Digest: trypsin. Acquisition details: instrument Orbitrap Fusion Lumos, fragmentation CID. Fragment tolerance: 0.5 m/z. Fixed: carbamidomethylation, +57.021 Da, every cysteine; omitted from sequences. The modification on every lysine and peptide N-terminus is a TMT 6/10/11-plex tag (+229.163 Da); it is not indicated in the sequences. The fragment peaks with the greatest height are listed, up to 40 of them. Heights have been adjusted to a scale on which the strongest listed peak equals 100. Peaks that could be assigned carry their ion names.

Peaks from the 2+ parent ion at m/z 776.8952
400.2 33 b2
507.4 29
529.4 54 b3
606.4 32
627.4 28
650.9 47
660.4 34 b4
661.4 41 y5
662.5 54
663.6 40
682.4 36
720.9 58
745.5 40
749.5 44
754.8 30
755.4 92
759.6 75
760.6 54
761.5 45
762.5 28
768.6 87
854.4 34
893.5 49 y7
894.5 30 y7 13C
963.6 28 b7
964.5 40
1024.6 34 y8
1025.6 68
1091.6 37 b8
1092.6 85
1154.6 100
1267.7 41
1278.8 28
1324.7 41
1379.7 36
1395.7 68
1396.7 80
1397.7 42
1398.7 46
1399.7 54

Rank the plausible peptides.
GIEMTMAQWTR
P(correct): 0.99

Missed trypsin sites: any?
There are none.

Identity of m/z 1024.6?
What appears at m/z 1024.6 is y8, namely the last 8 residues (MTMAQWTR), charge 1+.

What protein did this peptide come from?
Lysine-specific demethylase 2A (KDM2A, Q9Y2K7), residues 118 to 128.

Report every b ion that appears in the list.
b2, b3, b4, b7 and b8.